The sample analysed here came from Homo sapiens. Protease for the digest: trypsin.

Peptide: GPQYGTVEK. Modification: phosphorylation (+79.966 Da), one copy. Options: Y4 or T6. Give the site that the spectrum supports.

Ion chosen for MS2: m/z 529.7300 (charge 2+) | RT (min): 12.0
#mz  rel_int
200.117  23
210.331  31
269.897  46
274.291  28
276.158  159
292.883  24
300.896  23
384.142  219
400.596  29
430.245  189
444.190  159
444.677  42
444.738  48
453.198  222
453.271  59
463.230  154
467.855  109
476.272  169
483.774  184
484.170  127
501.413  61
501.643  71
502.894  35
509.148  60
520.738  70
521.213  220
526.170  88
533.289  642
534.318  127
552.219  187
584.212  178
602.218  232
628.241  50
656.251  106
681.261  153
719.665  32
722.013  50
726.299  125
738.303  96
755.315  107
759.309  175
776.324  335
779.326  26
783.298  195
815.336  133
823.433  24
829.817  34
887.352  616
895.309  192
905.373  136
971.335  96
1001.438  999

Y4 carries the modification: GPQY(ph)GTVEK. Putting the modification on Y4 matches y4 at 476.272, b4 at 526.170 and y5 at 533.289; putting it on T6 does not.

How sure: 99%
Peak labels:
y8	1001.438
y5	533.289
y7-NH3	887.352
y6	776.324
precursor-NH3(2+)	521.213
b7	783.298
y6-NH3	759.309
y4	476.272
y2	276.158
a7	755.315
b4	526.170
b4-NH3	509.148